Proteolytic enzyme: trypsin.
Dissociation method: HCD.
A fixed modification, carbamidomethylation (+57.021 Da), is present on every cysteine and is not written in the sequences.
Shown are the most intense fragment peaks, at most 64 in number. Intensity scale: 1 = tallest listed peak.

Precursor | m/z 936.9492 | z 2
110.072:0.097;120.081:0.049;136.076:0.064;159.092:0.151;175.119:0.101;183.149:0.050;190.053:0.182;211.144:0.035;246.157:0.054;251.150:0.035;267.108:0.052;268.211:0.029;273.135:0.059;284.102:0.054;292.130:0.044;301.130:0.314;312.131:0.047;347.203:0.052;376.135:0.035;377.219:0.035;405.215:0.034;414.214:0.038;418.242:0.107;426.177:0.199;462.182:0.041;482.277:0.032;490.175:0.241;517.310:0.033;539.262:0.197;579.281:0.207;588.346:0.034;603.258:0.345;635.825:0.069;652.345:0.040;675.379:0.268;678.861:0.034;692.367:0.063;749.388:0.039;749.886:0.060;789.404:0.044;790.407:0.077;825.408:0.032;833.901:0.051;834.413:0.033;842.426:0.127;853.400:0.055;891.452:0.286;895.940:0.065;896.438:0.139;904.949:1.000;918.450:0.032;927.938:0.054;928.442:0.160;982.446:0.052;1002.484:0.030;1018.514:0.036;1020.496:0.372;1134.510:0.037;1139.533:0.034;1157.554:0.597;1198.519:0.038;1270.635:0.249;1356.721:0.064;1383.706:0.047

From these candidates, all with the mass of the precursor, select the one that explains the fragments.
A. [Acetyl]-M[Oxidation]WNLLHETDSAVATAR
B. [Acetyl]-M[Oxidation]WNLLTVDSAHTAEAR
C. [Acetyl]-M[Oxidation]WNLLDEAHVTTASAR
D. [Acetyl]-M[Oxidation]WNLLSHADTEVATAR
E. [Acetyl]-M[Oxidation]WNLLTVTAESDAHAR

A
In terms of matched b and y ions, the counts are 24 for A, 14 for B, 14 for C, 17 for D and 14 for E.

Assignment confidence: 99%
Ions assigned:
  904.949 prec-CH4SO(2+)
  1157.554 y11
  1020.496 y10
  603.258 b4
  301.130 WN internal
  891.452 y9
  675.379 y7
  1270.635 y12
  490.175 b3
  579.281 y11(2+)
  426.177 b3-CH4SO
  539.262 b4-CH4SO
  190.053 b1
  928.442 prec-NH3(2+)
  159.092 Imm-W
  842.426 y15(2+)
  418.242 y4
  175.119 y1
  110.072 Imm-H
  790.407 y8
  635.825 y12(2+)
  692.367 y13(2+)
  749.886 y14(2+) M+1
  273.135 WN-CO internal
  853.400 b6
  927.938 prec-H2O(2+)
  246.157 y2
  267.108 HE internal
  347.203 y3
  982.446 b7
  789.404 b6-CH4SO
  462.182 a3
  652.345 b5-CH4SO
  749.388 y14(2+)
  414.214 WNL internal
  1198.519 b9
  376.135 b2
  251.150 LH internal
  588.346 y6
  1139.533 y11-H2O
  517.310 y5
  918.450 b7-CH4SO
  825.408 a6
  1002.484 y10-H2O